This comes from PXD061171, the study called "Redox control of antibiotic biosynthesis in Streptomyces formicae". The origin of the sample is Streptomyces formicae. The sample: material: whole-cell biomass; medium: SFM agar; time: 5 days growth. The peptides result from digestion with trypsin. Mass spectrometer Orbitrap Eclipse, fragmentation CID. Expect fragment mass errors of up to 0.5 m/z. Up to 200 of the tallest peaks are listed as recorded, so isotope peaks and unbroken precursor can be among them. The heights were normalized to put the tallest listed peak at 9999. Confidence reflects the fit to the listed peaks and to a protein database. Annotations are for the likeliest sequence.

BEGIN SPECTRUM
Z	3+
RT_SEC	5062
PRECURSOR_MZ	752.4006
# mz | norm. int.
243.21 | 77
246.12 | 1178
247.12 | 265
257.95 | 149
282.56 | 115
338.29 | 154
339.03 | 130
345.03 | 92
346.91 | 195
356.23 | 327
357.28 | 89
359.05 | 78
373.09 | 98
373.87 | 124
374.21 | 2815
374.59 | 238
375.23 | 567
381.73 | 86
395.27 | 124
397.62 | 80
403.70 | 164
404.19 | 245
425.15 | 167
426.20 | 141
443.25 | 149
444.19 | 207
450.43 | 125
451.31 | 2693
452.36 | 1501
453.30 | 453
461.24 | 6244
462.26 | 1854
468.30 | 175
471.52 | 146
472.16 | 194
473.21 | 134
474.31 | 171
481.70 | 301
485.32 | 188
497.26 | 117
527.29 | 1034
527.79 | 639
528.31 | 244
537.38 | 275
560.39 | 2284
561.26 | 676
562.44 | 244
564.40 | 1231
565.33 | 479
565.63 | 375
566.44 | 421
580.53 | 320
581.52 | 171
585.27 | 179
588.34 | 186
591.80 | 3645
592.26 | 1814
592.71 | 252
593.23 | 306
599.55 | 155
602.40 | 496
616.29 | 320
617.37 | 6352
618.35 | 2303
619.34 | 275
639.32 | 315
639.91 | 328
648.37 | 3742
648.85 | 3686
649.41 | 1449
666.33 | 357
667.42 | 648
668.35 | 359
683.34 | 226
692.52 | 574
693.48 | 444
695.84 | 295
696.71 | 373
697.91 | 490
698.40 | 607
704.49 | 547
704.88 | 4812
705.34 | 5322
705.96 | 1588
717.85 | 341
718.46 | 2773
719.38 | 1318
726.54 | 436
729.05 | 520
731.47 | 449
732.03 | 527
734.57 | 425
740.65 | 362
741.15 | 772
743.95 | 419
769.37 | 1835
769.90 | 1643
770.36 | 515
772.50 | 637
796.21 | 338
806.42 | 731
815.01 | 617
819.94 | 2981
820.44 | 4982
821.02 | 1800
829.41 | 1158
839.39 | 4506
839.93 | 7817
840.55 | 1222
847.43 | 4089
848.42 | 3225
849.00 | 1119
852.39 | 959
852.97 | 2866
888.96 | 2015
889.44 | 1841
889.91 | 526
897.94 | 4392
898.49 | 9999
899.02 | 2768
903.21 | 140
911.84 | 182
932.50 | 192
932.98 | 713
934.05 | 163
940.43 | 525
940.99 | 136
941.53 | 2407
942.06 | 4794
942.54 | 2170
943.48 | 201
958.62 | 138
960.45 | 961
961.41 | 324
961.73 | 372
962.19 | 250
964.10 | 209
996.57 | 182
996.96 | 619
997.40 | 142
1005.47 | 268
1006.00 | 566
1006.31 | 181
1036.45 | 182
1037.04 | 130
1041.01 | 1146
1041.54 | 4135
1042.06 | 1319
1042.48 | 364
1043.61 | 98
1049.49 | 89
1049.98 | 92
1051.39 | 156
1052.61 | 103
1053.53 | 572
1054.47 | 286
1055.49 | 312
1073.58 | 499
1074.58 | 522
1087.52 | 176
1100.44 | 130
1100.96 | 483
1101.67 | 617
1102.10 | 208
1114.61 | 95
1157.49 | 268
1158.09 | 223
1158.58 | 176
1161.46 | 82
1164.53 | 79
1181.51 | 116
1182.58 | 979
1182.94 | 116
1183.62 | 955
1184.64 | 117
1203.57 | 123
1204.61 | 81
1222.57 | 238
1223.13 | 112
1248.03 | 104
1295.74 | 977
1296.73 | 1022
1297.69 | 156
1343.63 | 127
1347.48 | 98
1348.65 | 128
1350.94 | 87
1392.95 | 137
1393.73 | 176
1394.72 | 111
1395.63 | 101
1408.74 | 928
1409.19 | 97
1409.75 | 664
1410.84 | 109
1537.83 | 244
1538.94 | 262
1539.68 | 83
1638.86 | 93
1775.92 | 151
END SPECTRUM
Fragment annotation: {"246.12": "y2+", "374.21": "y3+", "461.24": "y4+", "560.39": "y5+", "617.37": "y6+", "718.46": "y7+", "847.43": "y8+", "960.45": "y9+", "1073.58": "y10+", "537.38": "y10++", "940.43": "b6+", "1053.53": "b7+", "527.29": "b7++", "1182.58": "b8+", "591.80": "b8++", "1295.74": "b9+", "648.37": "b9++", "1408.74": "b10+", "705.34": "b10++", "1537.83": "b11+", "769.37": "b11++", "819.94": "b12++", "897.94": "b14++", "941.53": "b15++", "1041.54": "b17++", "356.23": "y3-H2O+", "444.19": "y4-NH3+", "839.39": "b13-H2O++", "888.96": "b14-H2O++", "829.41": "y8-H2O+ or y16-H2O++", "357.28": "y3-H2O+ 13C", "462.26": "y4+ 13C", "561.26": "y5+ 13C", "618.35": "y6+ 13C", "719.38": "y7+ 13C", "961.41": "y9+ 13C", "1054.47": "b7+ 13C", "1538.94": "b11+ 13C"}
Matches:
1) [TMTpro]-FQGSTDIELIETGVSQAR - 0.99
Calculated mass: 2254.1766 Da; Precursor error: +1.5 ppm; Matched intensity: 42%; Bond coverage: 12 of 17; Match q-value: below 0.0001; Measured neutral mass: 2254.180 Da